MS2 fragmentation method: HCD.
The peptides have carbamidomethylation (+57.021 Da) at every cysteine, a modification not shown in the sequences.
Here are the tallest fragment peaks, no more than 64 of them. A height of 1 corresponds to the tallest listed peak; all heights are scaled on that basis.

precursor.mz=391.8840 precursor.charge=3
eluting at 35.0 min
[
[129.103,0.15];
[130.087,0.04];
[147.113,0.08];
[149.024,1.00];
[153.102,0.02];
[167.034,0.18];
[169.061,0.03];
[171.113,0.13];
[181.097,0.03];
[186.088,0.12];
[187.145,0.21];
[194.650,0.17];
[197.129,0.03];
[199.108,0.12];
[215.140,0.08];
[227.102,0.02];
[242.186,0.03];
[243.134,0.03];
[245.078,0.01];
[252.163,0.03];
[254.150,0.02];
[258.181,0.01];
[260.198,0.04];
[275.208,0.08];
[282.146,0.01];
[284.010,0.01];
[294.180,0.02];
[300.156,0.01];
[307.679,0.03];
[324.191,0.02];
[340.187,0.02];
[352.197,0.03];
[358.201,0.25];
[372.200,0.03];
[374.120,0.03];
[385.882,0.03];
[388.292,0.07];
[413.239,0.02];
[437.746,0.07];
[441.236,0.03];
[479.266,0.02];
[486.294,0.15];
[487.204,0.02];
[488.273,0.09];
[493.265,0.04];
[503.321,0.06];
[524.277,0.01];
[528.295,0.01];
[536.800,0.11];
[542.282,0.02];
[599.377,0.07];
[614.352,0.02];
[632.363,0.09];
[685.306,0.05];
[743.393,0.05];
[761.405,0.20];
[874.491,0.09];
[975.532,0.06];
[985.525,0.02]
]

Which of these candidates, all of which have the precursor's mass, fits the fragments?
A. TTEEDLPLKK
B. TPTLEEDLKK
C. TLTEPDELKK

The peptide is TPTLEEDLKK (B). b and y ions matched: 5 for A, 17 for B and 8 for C.

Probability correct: 99%
Fragment annotation:
- y1-18, 129.103
- y1-17, 130.087
- y1, 147.113
- a2, 171.113
- b2-18, 181.097
- int. TL-28, 187.145
- y3^2+, 194.650
- int. TL-18, 197.129
- b2, 199.108
- int. TL, 215.140
- int. LK, 242.186
- int. LE, 243.134
- int. ED, 245.078
- y4^2+, 252.163
- y2-17, 258.181
- y2, 275.208
- b3-18, 282.146
- b3, 300.156
- y5-18^2+, 307.679
- y9^3+, 358.201
- y6-18^2+, 372.200
- int. EED, 374.120
- prec-18^3+, 385.882
- y3, 388.292
- b4, 413.239
- y7^2+, 437.746
- int. PTLE, 441.236
- y8-18^2+, 479.266
- y4-17, 486.294
- int. LEED, 487.204
- y8^2+, 488.273
- y4, 503.321
- b5-18, 524.277
- y9^2+, 536.800
- b5, 542.282
- y5-18, 614.352
- y5, 632.363
- int. PTLEED, 685.306
- y6-18, 743.393
- y6, 761.405
- y7, 874.491
- y8, 975.532